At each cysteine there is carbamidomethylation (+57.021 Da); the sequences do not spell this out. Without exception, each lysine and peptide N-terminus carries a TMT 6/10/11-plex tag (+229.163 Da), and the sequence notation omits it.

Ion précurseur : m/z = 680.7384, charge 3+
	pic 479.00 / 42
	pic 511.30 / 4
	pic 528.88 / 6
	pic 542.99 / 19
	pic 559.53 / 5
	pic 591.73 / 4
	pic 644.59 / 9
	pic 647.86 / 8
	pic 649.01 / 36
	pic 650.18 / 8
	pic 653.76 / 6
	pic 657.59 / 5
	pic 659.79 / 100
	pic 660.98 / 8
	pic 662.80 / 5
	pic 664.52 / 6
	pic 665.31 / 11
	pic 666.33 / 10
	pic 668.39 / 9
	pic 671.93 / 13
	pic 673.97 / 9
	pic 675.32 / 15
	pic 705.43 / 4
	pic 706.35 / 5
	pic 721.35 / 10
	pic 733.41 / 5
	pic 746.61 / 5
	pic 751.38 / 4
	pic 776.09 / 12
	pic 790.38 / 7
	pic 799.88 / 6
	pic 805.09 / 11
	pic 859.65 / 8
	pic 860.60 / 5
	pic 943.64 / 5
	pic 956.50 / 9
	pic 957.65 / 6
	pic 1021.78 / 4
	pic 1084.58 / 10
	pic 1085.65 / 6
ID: RM(ox)VIPNQPPLTATK
Estimated confidence: 85%
PTMs: oxidation on M2
Cleavages seen: 0 of 13
Protein: Lipoma-preferred partner (LPP, Q93052)
Residues: 163-176
Stretches of unproven order: R1-K14
What each peak is:
mz,ion
479.00,y7++ or b6++
542.99,y8++ or b7++
1084.58,y8+ or b7+
956.50,b6+ or y7+

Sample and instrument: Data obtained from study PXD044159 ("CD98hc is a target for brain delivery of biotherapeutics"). The sample was sourced from Homo sapiens. The study engineers an Fc-based transport vehicle binding CD98hc (SLC3A2) to carry antibodies across the blood-brain barrier, and characterises its kinetics and biodistribution in knock-in mice and cynomolgus monkeys. These runs are TMT-multiplexed proteomics of isolated brain vessels (capillaries), likely used to profile membrane transporter targets such as CD98hc at the blood-brain barrier. The runs are two TMT sets, each split into 8 high-pH fractions. The protease used was trypsin. Fragmentation by CID; spectra measured on Orbitrap Fusion. Expect fragment mass errors of up to 0.5 m/z.